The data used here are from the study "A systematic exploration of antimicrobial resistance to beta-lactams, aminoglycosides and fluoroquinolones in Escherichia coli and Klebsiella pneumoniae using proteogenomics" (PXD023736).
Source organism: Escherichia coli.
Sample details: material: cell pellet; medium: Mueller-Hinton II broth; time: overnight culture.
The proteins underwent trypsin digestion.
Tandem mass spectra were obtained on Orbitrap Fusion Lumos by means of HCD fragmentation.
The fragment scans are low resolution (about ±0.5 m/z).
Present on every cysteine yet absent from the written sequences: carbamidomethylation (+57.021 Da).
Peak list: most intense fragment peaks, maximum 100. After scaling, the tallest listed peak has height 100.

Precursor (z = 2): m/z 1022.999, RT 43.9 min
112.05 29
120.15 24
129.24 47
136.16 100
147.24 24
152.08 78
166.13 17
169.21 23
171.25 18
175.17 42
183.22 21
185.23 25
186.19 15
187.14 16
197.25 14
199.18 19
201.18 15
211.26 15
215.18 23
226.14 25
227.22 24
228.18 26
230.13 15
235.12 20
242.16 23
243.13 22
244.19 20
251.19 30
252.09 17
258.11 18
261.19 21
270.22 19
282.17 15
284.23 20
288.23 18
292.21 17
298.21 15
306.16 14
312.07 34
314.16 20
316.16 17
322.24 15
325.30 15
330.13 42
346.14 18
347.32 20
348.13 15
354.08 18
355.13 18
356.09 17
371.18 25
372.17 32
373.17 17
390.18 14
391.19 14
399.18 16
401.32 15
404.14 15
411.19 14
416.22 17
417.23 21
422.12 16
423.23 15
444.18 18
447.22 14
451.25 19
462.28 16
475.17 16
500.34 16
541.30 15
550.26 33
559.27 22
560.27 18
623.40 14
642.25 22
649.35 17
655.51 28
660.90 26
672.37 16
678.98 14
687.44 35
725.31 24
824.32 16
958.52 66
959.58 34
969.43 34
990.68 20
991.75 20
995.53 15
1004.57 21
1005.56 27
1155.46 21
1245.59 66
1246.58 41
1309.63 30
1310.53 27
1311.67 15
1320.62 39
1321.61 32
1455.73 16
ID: VAGFSPIPAM[Oxidation]SM[Oxidation]VSYAAGTR (firm)
Mods: oxidation on M10 and oxidation on M12 | Theoretical neutral mass: 2043.9758 Da | Matched intensity: 23% | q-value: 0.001 | Protein: Respiratory nitrate reductase 2 alpha chain (narZ, P19319) | Position in protein: 186-205 | Order taken from the database: V1-A2, F4-S5, P8-M12, S14-Y15, A17-T19
Ions assigned:
m/z 175.17: y1
m/z 404.14: y4
m/z 475.17: y5
m/z 725.31: y7
m/z 824.32: y8
m/z 687.44: y13++
m/z 171.25: b2
m/z 228.18: b3
m/z 462.28: b5
m/z 559.27: b6
m/z 672.37: b7
m/z 1320.62: b13
m/z 316.16: y3-NH3
m/z 444.18: b5-H2O
m/z 541.30: b6-H2O
m/z 969.43: b10-H2O
m/z 347.32: a4
m/z 120.15: immonium F
m/z 136.16: immonium Y
m/z 1321.61: b13 iso1